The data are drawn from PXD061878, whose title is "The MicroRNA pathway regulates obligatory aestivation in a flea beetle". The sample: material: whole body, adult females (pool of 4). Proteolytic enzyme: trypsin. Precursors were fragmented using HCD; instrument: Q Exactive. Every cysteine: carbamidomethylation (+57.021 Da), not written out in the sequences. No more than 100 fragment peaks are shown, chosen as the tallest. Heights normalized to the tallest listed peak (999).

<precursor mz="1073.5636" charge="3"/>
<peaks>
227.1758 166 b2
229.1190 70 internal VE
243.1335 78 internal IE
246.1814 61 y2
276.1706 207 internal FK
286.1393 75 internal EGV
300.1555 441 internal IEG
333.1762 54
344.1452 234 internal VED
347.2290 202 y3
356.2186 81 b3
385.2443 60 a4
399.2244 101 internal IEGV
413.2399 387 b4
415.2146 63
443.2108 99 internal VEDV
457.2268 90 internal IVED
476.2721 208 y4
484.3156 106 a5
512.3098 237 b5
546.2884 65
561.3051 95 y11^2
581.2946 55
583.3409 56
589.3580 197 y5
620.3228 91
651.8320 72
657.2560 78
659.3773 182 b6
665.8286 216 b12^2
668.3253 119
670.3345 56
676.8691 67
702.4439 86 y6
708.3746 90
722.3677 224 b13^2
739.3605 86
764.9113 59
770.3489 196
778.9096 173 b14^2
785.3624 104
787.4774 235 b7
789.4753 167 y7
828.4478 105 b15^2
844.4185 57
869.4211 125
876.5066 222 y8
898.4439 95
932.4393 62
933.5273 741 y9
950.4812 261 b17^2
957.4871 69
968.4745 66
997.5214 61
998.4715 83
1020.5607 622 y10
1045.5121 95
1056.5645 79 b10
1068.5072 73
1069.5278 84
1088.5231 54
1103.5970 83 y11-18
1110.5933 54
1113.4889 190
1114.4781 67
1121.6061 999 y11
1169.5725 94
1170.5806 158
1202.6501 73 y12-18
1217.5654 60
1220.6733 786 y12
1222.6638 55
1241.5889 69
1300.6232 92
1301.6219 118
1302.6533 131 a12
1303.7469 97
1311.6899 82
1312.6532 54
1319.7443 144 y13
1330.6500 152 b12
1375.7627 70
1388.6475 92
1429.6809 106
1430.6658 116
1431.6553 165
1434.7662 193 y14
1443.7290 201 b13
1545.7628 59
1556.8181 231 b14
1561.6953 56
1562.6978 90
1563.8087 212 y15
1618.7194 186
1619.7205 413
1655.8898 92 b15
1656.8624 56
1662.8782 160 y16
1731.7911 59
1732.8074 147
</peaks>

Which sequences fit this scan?
LIEGVFKPGDNCLIVEDVVTSGSSILETVK (confident)